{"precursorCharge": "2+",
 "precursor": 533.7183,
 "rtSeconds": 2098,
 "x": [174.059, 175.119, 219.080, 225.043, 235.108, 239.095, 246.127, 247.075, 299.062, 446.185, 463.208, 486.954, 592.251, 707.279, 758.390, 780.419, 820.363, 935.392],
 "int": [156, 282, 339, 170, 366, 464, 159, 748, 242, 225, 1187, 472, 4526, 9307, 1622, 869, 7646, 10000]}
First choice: MDIDEC(cam)QR (99%)
Calculated monoisotopic mass: 1065.4219 Da; Cleavages seen: 6 of 7; Organism: Homo sapiens; Neutral mass: 1065.422 Da; Residues the ladder does not order: C6-Q7
Peak assignments: {"y7": 935.392, "y5": 707.279, "y6": 820.363, "y4": 592.251, "y3": 463.208, "b2": 247.075, "a2": 219.080, "y1": 175.119, "y3-NH3": 446.185}

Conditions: Taxon: Homo sapiens. The study asks whether the tumor extracellular matrix directly educates tumor-associated macrophage phenotypes in ovarian cancer omental metastasis. Patient metastatic tissues were decellularized, and their ECM composition was profiled by ECM-focused proteomics; these profiles were grouped into ECM composition groups and related to disease score and immune cell counts. Monocytes were then cultured on the decellularized tissues. Sample details: clinical group: ovarian cancer metastasis; extract: ECM enrichment, urea solubilization, trypsin digest. The protease used was trypsin. Instrument: Q Exactive.